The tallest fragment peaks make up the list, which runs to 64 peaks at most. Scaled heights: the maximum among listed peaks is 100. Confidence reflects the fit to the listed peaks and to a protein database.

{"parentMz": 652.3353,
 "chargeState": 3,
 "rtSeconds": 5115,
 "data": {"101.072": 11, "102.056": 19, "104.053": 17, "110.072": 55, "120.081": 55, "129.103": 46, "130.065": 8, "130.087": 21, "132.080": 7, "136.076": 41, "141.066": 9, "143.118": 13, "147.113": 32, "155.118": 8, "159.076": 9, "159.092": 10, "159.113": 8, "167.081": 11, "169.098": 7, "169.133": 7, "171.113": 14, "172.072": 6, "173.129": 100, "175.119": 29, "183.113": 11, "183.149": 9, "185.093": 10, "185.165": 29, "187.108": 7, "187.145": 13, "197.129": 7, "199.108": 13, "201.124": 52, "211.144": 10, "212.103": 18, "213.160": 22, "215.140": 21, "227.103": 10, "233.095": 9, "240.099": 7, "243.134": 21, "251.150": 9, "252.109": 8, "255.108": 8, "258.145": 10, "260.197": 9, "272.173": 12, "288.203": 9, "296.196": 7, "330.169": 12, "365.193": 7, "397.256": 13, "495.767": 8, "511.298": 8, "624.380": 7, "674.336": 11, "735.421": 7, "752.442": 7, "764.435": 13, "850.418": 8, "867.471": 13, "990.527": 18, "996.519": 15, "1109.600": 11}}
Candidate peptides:
#1 ISIEMNGTLEDQLNHLK	almost certain
Modified residues: none; Formula: C83H139N23O29S; Calculated monoisotopic mass: 1953.9830 Da; Mass error: +0.6 ppm; Matched intensity: 46%; Bonds covered: 10 of 16; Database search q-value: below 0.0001; Source protein: Actinin alpha 4 (ACTN4, A0ABI8AA22); Position in protein: 788-804; Precursor neutral mass: 1953.984 Da
Fragment assignments: 147.113 is y1; 260.197 is y2; 397.256 is y3; 511.298 is y4; 624.380 is y5; 752.442 is y6; 867.471 is y7; 996.519 is y8; 1109.600 is y9; 201.124 is b2; 129.103 is y1-H2O; 130.087 is y1-NH3; 735.421 is y6-NH3; 183.113 is b2-H2O; 296.196 is b3-H2O; 173.129 is a2; 330.169 is int SIE; 365.193 is int LNH; 101.072 is immonium Q; 102.056 is immonium E; 104.053 is immonium M; 110.072 is immonium H

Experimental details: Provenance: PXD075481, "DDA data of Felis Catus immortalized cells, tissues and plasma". Material from Felis catus was analysed. Recorded for this sample: material: brain tissue; health: healthy. Enzymatic digestion was performed using trypsin. Mass spectrometer: Q Exactive HF. Fragmentation method: HCD.